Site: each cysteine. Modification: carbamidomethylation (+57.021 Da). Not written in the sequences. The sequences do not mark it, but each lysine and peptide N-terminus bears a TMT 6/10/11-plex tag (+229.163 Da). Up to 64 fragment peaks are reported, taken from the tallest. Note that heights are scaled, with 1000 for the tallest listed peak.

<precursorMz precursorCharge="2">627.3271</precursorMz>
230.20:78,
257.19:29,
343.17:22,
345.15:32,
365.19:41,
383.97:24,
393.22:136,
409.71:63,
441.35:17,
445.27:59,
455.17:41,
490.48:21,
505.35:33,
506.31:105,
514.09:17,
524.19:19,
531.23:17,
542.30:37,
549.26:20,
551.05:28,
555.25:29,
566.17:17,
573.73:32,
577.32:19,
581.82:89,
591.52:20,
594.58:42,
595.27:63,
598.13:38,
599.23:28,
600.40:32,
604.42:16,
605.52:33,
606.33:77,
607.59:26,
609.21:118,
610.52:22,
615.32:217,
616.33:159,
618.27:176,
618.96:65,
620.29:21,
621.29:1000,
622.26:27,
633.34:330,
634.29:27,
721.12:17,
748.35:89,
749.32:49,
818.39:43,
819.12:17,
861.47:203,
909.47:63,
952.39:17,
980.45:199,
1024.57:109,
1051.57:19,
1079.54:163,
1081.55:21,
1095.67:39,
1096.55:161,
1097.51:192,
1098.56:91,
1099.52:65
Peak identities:
b3: 621.29
y5: 633.34
y5-H2O: 615.32
y7: 861.47
b6: 980.45
prec-H2O++: 618.27
b7: 1079.54
b1: 393.22
b2: 506.31
y6: 748.35
b5: 909.47
a1: 365.19
y4: 505.35
y3: 345.15
y2-NH3: 257.19
y5 M+1: 634.29
b3 M+1: 622.26
Sequence: YIDQCAVR
Certainty: confident
Chemical formula: C51[13C]4H89N14[15N]O16S
Mass error: -3.2 ppm
Bond coverage: 7 of 7
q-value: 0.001
From protein: von Willebrand factor A domain-containing protein 8 (Vwa8, A0A0G2K3W1)
Protein's organism: Rattus norvegicus

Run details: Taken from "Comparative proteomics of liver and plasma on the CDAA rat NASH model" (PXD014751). The sample material stems from Rattus norvegicus. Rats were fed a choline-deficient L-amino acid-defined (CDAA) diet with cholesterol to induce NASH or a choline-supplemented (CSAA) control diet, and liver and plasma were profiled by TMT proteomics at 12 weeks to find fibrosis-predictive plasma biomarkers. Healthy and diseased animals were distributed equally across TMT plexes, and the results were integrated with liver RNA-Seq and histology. Experimental condition: strain: Han Wistar (RjHan:WI); time: 12 weeks on diet; diet: CDAA and CSAA animals mixed in one TMT plex. The digest was prepared with trypsin. MS2 spectra: CID, acquired on Orbitrap Fusion Lumos. Fragment tolerance: 0.5 m/z.